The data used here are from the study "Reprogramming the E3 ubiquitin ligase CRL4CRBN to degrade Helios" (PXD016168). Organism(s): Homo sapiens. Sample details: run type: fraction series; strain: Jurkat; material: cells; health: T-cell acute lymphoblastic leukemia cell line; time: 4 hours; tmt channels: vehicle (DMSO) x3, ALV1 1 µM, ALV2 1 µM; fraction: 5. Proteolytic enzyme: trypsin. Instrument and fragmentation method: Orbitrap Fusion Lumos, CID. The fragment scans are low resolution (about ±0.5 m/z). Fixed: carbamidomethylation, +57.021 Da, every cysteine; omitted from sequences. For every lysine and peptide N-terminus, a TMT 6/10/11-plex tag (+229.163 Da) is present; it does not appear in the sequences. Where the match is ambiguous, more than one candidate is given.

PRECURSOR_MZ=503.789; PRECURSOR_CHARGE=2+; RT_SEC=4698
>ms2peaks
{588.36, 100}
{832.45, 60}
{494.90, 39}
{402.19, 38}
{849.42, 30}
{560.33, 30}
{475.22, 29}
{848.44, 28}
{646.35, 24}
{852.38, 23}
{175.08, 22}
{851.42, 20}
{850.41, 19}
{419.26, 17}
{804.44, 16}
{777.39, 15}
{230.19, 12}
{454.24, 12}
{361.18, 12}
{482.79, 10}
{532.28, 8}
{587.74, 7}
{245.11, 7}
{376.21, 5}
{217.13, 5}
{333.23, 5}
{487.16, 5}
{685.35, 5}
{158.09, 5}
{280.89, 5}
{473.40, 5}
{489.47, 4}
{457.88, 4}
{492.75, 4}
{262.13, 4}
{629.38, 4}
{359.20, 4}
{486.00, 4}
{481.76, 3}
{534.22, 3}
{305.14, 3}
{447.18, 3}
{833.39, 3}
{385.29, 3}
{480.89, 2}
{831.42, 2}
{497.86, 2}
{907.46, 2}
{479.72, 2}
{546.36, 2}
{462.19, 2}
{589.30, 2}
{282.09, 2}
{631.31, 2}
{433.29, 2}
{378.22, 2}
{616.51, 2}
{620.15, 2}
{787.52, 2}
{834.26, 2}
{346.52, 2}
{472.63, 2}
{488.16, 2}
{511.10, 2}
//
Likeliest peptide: MGAVFPR
Probability correct: 45%
Lower-ranked matches: MGAVPFR, probability 35%; another sequence or form, probability 20%
Two adjacent residues could be the other way round.
Explained peaks (first sequence): 588.36 = b4, 832.45 = b6, 494.90 = prec-H2O²⁺, 402.19 = y3-NH3, 560.33 = a4, 646.35 = y6, 175.08 = y1, 419.26 = y3, 804.44 = a6, 361.18 = b1, 333.23 = a1, 158.09 = y1-NH3, 629.38 = y6-NH3, 833.39 = b6 iso1